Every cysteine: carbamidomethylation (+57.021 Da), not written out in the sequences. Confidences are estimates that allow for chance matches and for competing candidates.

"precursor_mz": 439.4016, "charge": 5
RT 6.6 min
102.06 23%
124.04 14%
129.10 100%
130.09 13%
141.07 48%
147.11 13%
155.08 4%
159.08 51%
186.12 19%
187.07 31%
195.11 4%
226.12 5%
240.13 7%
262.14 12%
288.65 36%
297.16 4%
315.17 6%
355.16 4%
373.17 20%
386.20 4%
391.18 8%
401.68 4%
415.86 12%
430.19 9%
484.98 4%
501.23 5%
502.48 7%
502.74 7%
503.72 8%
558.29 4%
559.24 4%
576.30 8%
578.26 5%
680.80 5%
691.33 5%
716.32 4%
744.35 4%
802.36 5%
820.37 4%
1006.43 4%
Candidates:
1) GEAGKEDKDEKGEEDGKEDK	90%
Matched intensity: 74% | Bond coverage: 8 of 19 | Protein match: High mobility group nucleosome-binding domain-containing protein 5 (HMGN5, P82970) | Residues: 142-161 | Residues whose order the peaks leave open: G1-E2, A3-K11, G12-E13, G16-K17
Matched peaks:
102.06 23% imm. E
124.04 14% ?
129.10 100% y1-H2O
130.09 13% y1-NH3
141.07 48% ?
147.11 13% y1
155.08 4% ?
159.08 51% a2
186.12 19% int. GK
187.07 31% b2
195.11 4% ?
226.12 5% ?
240.13 7% ?
262.14 12% y2
288.65 36% y5^2
297.16 4% int. GKE-H2O
315.17 6% int. GKE
355.16 4% ?
373.17 20% y3-H2O
386.20 4% int. EAGK
391.18 8% y3
401.68 4% y7-H2O^2
415.86 12% ?
430.19 9% int. GKED
484.98 4% ?
501.23 5% ?
502.48 7% ?
502.74 7% ?
503.72 8% y9^2
558.29 4% y5-H2O
559.24 4% ?
576.30 8% y5
578.26 5% ?
680.80 5% y12-H2O^2
691.33 5% y6
716.32 4% ?
744.35 4% ?
802.36 5% y7-H2O
820.37 4% y7
1006.43 4% y9

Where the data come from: The sample originates from Homo sapiens. Sample details: material: T lymphocyte nuclei; extract: TiO2 phosphopeptide enrichment; silac mix: resting vs IL-2 stimulated 5 min. Proteins were proteolysed with trypsin. Ion dissociation was performed by HCD.